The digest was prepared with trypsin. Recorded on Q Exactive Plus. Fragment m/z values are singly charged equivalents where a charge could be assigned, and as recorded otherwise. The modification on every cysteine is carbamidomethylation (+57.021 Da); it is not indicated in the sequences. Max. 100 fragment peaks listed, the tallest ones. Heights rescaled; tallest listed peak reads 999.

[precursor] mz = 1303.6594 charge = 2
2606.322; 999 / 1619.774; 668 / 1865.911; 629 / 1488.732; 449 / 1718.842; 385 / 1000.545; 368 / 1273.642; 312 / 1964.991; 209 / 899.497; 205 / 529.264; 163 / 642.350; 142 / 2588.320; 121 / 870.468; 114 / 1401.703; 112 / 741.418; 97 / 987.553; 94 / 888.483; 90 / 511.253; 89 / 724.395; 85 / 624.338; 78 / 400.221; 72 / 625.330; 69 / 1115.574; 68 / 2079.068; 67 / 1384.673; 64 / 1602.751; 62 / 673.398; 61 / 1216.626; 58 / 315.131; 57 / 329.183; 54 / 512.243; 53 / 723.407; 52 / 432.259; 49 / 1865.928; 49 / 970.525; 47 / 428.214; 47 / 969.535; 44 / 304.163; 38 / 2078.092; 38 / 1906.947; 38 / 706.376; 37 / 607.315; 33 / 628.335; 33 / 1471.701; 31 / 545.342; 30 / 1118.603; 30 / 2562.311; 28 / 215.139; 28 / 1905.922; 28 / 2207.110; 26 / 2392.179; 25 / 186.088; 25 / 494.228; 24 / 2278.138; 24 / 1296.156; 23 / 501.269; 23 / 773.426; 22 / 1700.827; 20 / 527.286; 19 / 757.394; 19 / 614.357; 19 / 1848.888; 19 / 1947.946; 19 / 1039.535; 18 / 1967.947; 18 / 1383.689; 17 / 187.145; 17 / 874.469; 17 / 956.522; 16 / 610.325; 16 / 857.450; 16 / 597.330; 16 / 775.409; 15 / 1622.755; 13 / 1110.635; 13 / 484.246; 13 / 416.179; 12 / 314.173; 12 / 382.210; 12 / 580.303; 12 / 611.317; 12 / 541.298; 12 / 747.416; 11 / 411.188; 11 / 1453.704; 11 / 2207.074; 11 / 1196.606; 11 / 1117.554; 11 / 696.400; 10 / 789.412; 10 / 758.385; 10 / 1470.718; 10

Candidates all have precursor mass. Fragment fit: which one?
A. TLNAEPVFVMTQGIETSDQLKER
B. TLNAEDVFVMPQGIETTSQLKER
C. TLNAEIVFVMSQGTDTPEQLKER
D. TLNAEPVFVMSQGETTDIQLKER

Candidate C.

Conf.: 0.99
Peak labels:
  304.163 y2
  432.259 y3
  545.342 y4
  673.398 y5
  899.497 y7
  1000.545 y8
  1115.574 y9
  1216.626 y10
  1273.642 y11
  1401.703 y12
  1488.732 y13
  1619.774 y14
  1718.842 y15
  1865.911 y16
  1964.991 y17
  1039.535 y18(2+)
  2207.110 y19
  2278.138 y20
  2392.179 y21
  1196.606 y21(2+)
  215.139 b2
  329.183 b3
  400.221 b4
  529.264 b5
  642.350 b6
  741.418 b7
  888.483 b8
  987.553 b9
  1118.603 b10
  1383.689 y12-H2O
  1384.673 y12-NH3
  1470.718 y13-H2O
  1471.701 y13-NH3
  1602.751 y14-NH3
  1700.827 y15-H2O
  1848.888 y16-NH3
  1947.946 y17-NH3
  382.210 b4-H2O
  511.253 b5-H2O
  624.338 b6-H2O
  723.407 b7-H2O
  724.395 b7-NH3
  870.468 b8-H2O
  969.535 b9-H2O
  970.525 b9-NH3
  187.145 a2
  501.269 a5
  614.357 a6
  2606.322 parent
  186.088 NA internal
  314.173 AEI internal
  315.131 NAE internal
  428.214 LNAE internal